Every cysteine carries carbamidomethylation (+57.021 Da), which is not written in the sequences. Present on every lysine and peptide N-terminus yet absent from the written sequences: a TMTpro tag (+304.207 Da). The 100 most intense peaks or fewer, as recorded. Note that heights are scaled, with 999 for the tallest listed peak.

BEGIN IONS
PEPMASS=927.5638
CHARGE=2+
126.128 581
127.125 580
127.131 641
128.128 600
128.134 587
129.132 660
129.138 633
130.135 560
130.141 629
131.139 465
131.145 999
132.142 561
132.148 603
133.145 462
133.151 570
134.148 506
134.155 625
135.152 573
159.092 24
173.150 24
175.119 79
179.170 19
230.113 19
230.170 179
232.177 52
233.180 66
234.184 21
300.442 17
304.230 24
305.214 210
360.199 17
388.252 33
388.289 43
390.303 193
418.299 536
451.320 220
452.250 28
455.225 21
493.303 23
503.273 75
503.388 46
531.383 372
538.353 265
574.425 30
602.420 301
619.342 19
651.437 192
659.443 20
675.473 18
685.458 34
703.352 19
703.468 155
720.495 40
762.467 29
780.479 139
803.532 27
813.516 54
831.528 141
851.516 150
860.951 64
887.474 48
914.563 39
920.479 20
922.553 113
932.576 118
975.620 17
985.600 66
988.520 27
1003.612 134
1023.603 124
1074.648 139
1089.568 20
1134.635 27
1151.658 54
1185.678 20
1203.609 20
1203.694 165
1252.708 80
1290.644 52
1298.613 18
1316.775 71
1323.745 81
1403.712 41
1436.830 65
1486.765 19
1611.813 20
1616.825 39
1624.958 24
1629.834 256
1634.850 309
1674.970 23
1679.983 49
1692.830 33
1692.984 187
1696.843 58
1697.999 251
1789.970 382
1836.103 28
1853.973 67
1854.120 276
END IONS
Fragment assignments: 126.128 -> reporter ion | 127.125 -> reporter ion | 127.131 -> reporter ion | 128.128 -> reporter ion | 128.134 -> reporter ion | 129.132 -> reporter ion | 129.138 -> reporter ion | 130.135 -> reporter ion | 130.141 -> reporter ion | 131.139 -> reporter ion | 131.145 -> reporter ion | 132.142 -> reporter ion | 132.148 -> reporter ion | 133.145 -> reporter ion | 133.151 -> reporter ion | 134.148 -> reporter ion | 134.155 -> reporter ion | 135.152 -> reporter ion | 230.113 -> int. TQ | 305.214 -> cleaved tag | 390.303 -> a1 | 418.299 -> b1 | 451.320 -> y1 | 503.388 -> a2 | 531.383 -> b2 | 538.353 -> y2 | 574.425 -> a3 | 602.420 -> b3 | 651.437 -> y3 | 675.473 -> a4 | 685.458 -> b4-H2O | 703.468 -> b4 | 762.467 -> y4-H2O | 780.479 -> y4 | 803.532 -> a5 | 813.516 -> b5-H2O | 831.528 -> b5 | 851.516 -> y5 | 914.563 -> b6-H2O | 922.553 -> y6 | 932.576 -> b6 | 975.620 -> a7 | 985.600 -> b7-H2O | 1003.612 -> b7 | 1023.603 -> y7 | 1074.648 -> b8 | 1134.635 -> y8-NH3 | 1151.658 -> y8 | 1185.678 -> b9-H2O | 1203.694 -> b9 | 1252.708 -> y9 | 1316.775 -> b10 | 1323.745 -> y10 | 1436.830 -> y11 | 1854.120 -> prec
Sequences that fit:
1) LLATQTAAELSK (prob. 0.99)
Modified residues: only the fixed ones; Monoisotopic mass: 1853.1119 Da; Mass error: +0.6 ppm; Share of listed intensity explained: 84%; Bonds covered: 11 of 11; Species: Homo sapiens; Precursor neutral mass: 1853.113 Da; Order taken from the database: none

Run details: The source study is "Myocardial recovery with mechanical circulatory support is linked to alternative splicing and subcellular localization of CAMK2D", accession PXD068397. The analysed material came from Homo sapiens. The peptides come from proteins digested with trypsin. The mass spectrometer was Q Exactive HF-X. Fragment peaks have been charge-reduced to 1+ wherever their charge could be determined.